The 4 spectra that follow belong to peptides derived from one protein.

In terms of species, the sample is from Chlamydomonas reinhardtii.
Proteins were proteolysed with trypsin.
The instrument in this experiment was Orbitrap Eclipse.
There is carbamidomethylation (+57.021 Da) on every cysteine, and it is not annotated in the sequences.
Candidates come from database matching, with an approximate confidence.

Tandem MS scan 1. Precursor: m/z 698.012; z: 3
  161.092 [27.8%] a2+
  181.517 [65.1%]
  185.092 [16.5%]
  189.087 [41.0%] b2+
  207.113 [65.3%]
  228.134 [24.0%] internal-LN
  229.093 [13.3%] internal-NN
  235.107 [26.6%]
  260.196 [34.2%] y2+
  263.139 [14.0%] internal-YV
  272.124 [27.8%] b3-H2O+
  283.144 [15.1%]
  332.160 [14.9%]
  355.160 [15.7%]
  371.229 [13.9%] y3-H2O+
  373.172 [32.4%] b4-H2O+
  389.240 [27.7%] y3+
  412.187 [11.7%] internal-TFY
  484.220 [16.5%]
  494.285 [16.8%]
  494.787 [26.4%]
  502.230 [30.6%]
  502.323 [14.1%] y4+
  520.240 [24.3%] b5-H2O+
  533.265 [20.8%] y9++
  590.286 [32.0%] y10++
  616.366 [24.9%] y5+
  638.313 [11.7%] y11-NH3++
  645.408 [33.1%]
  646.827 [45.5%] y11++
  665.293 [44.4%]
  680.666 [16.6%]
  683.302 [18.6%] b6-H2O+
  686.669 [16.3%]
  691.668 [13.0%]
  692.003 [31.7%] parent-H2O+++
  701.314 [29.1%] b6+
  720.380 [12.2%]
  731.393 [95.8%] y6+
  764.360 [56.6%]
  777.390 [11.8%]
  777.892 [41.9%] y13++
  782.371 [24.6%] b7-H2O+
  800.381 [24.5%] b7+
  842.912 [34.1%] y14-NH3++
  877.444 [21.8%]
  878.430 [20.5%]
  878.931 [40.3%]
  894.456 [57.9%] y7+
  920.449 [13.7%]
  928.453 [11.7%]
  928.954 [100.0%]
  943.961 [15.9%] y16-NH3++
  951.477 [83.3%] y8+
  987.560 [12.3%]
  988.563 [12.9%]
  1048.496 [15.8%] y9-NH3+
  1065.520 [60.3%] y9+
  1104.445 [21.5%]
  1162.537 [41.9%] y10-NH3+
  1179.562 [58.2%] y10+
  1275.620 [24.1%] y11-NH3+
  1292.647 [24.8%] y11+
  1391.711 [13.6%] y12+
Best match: STTTFYVLNNGYDNLELK
Certainty: 99%

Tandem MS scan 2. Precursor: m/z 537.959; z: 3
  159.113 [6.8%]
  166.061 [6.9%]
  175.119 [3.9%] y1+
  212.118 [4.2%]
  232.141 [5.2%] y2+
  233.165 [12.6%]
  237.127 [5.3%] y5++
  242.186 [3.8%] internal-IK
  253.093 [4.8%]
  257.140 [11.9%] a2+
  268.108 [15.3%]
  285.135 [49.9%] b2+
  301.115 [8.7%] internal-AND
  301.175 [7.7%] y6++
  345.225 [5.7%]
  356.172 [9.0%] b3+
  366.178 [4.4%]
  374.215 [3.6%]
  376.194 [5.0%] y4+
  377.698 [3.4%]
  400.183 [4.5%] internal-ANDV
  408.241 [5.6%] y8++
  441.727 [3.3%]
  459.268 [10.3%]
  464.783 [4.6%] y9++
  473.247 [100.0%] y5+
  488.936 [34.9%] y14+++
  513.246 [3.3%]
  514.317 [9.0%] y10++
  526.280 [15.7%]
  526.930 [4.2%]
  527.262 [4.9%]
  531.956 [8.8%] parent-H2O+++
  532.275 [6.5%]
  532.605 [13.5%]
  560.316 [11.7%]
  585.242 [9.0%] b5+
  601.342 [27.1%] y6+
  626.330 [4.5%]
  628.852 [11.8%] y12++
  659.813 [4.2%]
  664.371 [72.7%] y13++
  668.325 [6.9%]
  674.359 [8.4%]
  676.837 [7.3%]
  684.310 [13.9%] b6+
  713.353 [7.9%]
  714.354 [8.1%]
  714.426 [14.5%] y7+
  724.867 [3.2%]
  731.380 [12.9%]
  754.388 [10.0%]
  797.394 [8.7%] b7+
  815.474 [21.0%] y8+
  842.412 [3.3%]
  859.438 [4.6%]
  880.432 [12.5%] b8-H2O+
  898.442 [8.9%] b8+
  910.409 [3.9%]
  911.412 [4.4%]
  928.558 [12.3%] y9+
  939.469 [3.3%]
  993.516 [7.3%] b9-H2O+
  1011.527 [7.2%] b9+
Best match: FHANDVLTIKPSGGR
Certainty: 99%

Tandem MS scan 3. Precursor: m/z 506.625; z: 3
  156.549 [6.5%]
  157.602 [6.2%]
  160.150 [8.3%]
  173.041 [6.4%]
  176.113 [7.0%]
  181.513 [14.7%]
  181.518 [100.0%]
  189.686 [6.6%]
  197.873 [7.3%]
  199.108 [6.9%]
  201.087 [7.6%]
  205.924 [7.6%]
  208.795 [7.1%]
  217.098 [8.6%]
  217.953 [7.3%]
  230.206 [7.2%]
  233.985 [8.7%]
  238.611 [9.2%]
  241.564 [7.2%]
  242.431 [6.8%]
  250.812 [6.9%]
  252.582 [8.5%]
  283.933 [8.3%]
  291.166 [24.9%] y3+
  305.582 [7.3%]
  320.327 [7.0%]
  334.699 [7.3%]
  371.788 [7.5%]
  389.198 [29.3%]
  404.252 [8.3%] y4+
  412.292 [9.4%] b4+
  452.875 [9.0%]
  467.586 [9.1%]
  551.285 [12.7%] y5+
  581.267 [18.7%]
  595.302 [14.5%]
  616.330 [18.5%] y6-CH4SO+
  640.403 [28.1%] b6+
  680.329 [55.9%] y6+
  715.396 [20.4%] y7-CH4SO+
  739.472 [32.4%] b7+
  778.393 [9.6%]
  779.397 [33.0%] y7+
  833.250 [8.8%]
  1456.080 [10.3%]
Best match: GKLLVEVVEM[+15.9949]LSGK
Certainty: 99%

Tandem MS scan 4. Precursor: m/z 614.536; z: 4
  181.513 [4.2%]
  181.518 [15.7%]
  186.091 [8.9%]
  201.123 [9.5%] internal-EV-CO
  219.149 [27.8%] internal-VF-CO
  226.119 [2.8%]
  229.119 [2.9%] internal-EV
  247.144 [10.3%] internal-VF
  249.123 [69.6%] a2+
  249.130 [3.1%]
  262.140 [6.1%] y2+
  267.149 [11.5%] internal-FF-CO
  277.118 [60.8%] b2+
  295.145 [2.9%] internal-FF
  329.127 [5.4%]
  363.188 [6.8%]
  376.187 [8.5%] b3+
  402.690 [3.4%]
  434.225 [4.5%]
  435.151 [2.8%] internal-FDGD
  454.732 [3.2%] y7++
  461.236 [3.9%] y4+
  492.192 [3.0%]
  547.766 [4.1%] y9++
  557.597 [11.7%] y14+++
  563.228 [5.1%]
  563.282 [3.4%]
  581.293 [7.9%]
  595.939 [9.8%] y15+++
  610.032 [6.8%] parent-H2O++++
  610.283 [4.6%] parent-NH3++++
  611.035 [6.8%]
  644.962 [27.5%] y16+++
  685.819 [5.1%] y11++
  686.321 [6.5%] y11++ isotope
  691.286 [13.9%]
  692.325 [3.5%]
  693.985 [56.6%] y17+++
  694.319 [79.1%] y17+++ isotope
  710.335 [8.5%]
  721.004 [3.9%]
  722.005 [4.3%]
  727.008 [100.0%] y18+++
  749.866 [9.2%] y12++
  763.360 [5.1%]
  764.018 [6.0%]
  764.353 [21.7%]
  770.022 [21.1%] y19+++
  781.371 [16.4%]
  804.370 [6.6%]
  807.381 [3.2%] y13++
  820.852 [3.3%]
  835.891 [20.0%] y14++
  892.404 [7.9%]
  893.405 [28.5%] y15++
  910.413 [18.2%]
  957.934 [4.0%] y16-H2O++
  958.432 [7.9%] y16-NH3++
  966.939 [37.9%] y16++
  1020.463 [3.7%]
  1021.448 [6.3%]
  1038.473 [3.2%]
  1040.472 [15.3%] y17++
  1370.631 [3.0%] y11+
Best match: FEVFFDGDKFEADRQYAQDK
Certainty: 99%

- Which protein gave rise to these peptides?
  Calponin-homology (CH) domain-containing protein (CHLRE_17g704300v5, A0A2K3CP55).